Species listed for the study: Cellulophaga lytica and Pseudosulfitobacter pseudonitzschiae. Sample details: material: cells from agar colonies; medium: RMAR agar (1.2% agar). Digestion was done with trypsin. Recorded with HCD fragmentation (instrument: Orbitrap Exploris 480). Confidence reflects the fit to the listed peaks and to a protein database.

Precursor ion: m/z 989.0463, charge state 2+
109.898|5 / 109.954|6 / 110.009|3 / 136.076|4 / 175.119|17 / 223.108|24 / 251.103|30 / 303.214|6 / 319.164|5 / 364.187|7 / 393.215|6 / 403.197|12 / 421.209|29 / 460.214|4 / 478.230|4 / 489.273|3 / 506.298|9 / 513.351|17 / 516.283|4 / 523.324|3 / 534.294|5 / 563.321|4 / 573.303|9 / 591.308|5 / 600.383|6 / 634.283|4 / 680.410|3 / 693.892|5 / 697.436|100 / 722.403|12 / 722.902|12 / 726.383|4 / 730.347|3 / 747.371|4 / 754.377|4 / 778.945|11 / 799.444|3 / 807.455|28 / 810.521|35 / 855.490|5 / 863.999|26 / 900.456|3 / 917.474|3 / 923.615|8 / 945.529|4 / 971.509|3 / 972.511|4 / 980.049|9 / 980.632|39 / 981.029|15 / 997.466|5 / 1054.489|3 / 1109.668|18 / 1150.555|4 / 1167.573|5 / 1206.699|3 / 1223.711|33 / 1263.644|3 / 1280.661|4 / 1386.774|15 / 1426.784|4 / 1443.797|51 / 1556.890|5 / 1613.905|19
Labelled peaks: Imm-Y = 136.076, y1 = 175.119, a2 = 223.108, b2 = 251.103, y2 = 303.214, b3 = 364.187, a4 = 393.215, b4-H2O = 403.197, b4 = 421.209, a5 = 506.298, y4 = 513.351, b5-H2O = 516.283, int PSPIK = 523.324, b5 = 534.294, a6 = 563.321, b6-H2O = 573.303, b6 = 591.308, y5 = 600.383, y6-NH3 = 680.410, y12++ = 693.892, y6 = 697.436, y13++ = 722.403, y13++ M+1 = 722.902, a7 = 726.383, b7 = 754.377, y14++ = 778.945, y15++ = 807.455, y7 = 810.521, y16-NH3++ = 855.490, y16++ = 863.999, y8 = 923.615, y17++ = 945.529, p-H2O++ = 980.049, y9 = 980.632, b9 = 997.466, b10 = 1054.489, y10 = 1109.668, b11-NH3 = 1150.555, b11 = 1167.573, y11 = 1223.711, b12 = 1280.661, y12 = 1386.774, y13-NH3 = 1426.784, y13 = 1443.797, y14 = 1556.890, y15 = 1613.905
Candidate peptides:
#1 SYIGLGYNEGLLPSPIKR [near certain, 99%]
Monoisotopic mass: 1976.0731 Da
Mass error: +2.5 ppm
Share of listed intensity explained: 89%
Cleavages seen: 16 of 17
Source protein: Glycine dehydrogenase (decarboxylating) (gcvP, F0RED0)
Residues: 75-92
Species: Cellulophaga lytica
Order taken from the database: P15-I16